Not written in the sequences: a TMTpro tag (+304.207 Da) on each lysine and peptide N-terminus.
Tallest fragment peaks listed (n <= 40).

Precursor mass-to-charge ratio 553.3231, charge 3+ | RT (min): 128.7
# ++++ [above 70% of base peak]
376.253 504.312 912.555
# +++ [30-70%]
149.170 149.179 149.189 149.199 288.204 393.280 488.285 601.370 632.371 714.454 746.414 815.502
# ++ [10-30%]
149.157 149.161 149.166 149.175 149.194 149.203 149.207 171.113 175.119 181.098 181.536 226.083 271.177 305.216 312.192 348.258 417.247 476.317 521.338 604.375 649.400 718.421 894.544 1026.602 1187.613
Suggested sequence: AQQNPTLLAELR
Confidence: high, 99%
Formula: C66[13C]7H125N19[15N]2O22
Calculated mass: 1656.9484 Da
Explained intensity: 64%
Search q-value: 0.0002
Protein match: Dystrobrevin alpha (Dtna, Q9D2N4)
Measured neutral mass: 1656.947 Da
Residues the ladder does not order: none
Explained peaks:
- y_1+, 175.119
- y_2-NH3+, 271.177
- y_2+, 288.204
- cleaved tag, 305.216
- int. PTL, 312.192
- a_1+, 348.258
- b_1+, 376.253
- y_3+, 417.247
- a_2+, 476.317
- y_4+, 488.285
- b_2+, 504.312
- y_5+, 601.370
- a_3+, 604.375
- b_3+, 632.371
- y_6+, 714.454
- a_4+, 718.421
- b_4+, 746.414
- y_7+, 815.502
- y_8-H2O+, 894.544
- y_8+, 912.555
- y_9+, 1026.602

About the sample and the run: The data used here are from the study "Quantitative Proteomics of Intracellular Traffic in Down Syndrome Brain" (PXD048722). The sample was obtained from Mus musculus. Recorded for this sample: strain: Ts65Dn x B6C3F1 offspring; material: cerebral cortex synaptic fraction; extract: Triton-insoluble synaptic fraction. Protein cleavage by trypsin. Measured on Orbitrap Fusion.